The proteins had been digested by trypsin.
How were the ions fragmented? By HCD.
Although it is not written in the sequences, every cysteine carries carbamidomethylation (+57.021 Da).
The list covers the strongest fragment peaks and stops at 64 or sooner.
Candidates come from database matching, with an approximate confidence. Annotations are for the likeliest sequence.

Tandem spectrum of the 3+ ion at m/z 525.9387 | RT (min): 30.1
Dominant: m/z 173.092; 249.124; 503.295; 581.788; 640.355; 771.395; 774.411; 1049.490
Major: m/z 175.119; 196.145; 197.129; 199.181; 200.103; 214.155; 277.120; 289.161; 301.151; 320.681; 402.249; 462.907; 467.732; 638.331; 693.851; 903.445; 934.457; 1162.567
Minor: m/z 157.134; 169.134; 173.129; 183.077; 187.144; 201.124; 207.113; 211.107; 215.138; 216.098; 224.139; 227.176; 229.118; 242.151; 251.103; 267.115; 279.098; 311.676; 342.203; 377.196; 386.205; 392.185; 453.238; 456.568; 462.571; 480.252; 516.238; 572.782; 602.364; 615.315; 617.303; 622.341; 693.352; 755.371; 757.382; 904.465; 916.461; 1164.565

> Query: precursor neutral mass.
First m/z − 1.00728, then × 3: 1574.794 Da.

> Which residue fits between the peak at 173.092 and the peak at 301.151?
For a gap of 128.059, the match is glutamine (Q), with residue mass 128.059.

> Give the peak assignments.
175.119 y1+ +R, 289.161 y2+ +N, 402.249 y3+ +I, 503.295 y4+ +T, 640.355 y5+ +H, 320.681 y5++, 771.395 y6+ +M, 386.205 y6++, 934.457 y7+ +Y, 467.732 y7++, 1049.490 y8+ +D, 1162.567 y9+ +L, 581.788 y9++, 638.331 y10++ +I, 173.092 b2+ +TA, 301.151 b3+ +Q, 622.341 y5-H2O+, 311.676 y5-H2O++, 377.196 y6-H2O++, 516.238 y8-H2O++, 572.782 y9-H2O++, 693.352 y11-H2O++, 693.851 y11-NH3++, 187.144 internal TI-CO, 197.129 internal TI-H2O, 199.181 internal IL-CO, 200.103 internal AQ, 201.124 internal LD-CO, 214.155 internal QI-CO, 215.138 internal TI, 227.176 internal IL, 229.118 internal LD, 242.151 internal QI, 251.103 internal DY-CO, 279.098 internal DY, 342.203 internal ILD, 392.185 internal LDY

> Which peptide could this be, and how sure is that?
TAQILDYMHTINR 99%

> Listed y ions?
y1, y2, y3, y4, y5, y6, y7, y8, y9 and y10.